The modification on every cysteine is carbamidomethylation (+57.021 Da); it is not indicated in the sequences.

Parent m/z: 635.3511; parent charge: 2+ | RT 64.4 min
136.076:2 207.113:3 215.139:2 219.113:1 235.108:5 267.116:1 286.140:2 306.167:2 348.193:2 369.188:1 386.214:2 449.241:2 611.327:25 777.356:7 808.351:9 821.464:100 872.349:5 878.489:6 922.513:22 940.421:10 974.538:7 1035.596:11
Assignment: AYLTPLPQPNR (0.99)
Calculated monoisotopic mass: 1268.6877 Da
Mass error: -0.1 ppm
Intensity explained: 79%
Cleavages seen: 5 of 10
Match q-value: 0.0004
Peak labels:
- y7, 821.464
- y5, 611.327
- y8, 922.513
- y9, 1035.596
- b2, 235.108
- a2, 207.113
- y3, 386.214
- b3, 348.193
- int LT, 215.139
- y5²⁺, 306.167
- imm. Y, 136.076
- b4, 449.241
- y3-NH3, 369.188

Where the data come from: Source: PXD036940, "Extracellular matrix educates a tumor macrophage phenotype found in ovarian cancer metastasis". The analysed material came from Homo sapiens. Sample conditions: clinical group: ovarian cancer metastasis; extract: ECM enrichment, urea solubilization, trypsin digest. Protease: trypsin. The spectra were recorded on Q Exactive.